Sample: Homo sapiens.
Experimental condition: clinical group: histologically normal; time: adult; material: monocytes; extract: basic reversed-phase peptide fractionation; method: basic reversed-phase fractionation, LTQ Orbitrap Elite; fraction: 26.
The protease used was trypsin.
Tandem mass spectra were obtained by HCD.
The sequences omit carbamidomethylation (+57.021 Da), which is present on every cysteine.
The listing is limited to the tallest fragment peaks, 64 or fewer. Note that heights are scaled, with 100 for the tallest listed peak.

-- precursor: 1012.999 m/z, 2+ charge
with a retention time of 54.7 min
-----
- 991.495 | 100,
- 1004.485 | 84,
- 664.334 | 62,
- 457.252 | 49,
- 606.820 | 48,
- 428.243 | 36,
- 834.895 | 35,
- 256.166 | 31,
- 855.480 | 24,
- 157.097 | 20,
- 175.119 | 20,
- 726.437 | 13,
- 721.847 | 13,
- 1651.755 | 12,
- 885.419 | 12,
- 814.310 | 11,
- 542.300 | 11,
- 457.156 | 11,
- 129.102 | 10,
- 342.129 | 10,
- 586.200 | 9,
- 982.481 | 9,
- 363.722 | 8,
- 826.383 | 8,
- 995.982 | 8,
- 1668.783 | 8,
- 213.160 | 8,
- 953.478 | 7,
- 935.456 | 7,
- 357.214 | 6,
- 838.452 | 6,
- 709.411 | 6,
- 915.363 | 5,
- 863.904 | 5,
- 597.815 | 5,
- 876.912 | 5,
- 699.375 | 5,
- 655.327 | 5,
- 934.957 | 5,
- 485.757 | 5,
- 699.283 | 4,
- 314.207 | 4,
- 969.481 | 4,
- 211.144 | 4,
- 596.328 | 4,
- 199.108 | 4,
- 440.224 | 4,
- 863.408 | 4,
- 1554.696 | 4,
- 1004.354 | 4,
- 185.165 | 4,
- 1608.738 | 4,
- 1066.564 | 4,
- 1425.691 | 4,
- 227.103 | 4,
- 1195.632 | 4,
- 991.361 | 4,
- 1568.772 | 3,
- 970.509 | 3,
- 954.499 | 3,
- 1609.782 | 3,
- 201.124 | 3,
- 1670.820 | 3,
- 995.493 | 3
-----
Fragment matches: 175.12: y1; 457.25: y4; 726.44: y6; 855.48: y7; 970.51: y8; 485.76: y8++; 542.30: y9++; 606.82: y10++; 664.33: y11++; 721.85: y12++; 1668.78: y14; 834.90: y14++; 885.42: y15++; 934.96: y16++; 157.10: b1; 256.17: b2; 357.21: b3; 440.22: y4-NH3; 596.33: y5-NH3; 709.41: y6-NH3; 838.45: y7-NH3; 953.48: y8-NH3; 1066.56: y9-NH3; 597.82: y10-H2O++; 655.33: y11-H2O++; 1554.70: y13-NH3; 1651.76: y14-NH3; 826.38: y14-NH3++; 876.91: y15-NH3++; 129.10: a1; 1004.49: precursor-NH3++; 199.11: internal TP; 201.12: internal VT; 227.10: internal PE; 342.13: internal PED; 457.16: internal PEDD; 586.20: internal PEDDE; 699.28: internal PEDDEL; 935.46: y16++ M+1
Best match: [+43.0058]-LVTPEDDELDELRPGQR (prob. 99%)
Chemical formula: C84H137N25O33
Backbone bonds with an ion: 12 of 16
Protein: Protein VAC14 homolog (VAC14, Q08AM6)
Observed mass: 2023.983 Da